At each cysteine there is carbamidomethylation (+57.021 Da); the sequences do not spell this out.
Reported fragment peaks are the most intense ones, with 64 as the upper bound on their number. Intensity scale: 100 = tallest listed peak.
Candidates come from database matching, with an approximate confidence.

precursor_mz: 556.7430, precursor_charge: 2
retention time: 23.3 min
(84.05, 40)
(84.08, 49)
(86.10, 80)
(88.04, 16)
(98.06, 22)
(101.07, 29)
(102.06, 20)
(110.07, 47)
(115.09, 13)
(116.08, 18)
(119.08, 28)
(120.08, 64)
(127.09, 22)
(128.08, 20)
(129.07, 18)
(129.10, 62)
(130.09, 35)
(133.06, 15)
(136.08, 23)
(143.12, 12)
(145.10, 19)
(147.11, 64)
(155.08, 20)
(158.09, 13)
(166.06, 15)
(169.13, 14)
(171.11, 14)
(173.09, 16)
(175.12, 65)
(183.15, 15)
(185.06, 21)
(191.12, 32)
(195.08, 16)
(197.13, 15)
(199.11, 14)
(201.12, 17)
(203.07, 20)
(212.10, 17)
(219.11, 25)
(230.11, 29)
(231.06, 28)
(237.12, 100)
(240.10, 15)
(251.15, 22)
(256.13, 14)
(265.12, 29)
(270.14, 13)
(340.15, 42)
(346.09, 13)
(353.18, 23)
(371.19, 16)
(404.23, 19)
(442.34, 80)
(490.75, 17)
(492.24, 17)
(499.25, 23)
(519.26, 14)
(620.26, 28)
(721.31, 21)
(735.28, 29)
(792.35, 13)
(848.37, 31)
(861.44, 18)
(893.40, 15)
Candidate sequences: {"TYIDNGCNR": 0.98}
Modified residues: only the fixed ones
Error: -0.2 ppm
Explained intensity: 24%
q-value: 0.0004
Source protein: Putative serine protease pcp-1 (pcp-1, P34610)
Location: 224-232
Taxon: Caenorhabditis elegans
Order not fixed by the main ion series: T1-Y2, N5-N8
Assignments:
  86.10 imm. L/I
  88.04 imm. D
  136.08 imm. Y
  158.09 y1-NH3
  175.12 y1
  237.12 a2
  265.12 b2
  620.26 y5
  735.28 y6
  848.37 y7

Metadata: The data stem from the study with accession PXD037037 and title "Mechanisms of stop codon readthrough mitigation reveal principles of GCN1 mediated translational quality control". Species in the dataset: Caenorhabditis elegans and Homo sapiens. Protease for the digest: trypsin. MS instrument: Q Exactive HF | fragmentation: HCD.